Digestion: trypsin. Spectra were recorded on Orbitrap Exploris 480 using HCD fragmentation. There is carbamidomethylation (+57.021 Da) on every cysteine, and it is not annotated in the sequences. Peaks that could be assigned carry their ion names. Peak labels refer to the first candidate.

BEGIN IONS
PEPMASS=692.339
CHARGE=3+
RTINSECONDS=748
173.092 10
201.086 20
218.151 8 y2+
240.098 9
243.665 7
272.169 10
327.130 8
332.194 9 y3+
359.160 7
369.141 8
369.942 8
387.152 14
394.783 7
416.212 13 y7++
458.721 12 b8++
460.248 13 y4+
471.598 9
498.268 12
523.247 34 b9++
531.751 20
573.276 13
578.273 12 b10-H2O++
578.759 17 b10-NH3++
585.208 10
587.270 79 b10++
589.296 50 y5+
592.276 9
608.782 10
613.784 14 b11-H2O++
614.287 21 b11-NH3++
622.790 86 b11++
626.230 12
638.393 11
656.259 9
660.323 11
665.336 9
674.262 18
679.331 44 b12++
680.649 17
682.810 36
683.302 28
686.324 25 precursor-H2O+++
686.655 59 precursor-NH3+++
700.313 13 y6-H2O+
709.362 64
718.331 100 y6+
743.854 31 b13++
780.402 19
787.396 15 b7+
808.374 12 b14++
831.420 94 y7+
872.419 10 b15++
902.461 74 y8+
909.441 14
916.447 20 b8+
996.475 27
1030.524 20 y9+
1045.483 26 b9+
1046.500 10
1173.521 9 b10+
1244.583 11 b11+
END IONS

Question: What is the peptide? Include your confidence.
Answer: KKEENSAEEQALEEQNAK (prob. 0.99)
Probable second peptide in the scan: AEGESEAPNPEPR [z=2] - 201.086 = b2+ | 387.152 = b4+ | 498.268 = y4+ | 674.262 = b7+ | 709.362 = y6+ | 780.402 = y7+ | 909.441 = y8+ | 996.475 = y9+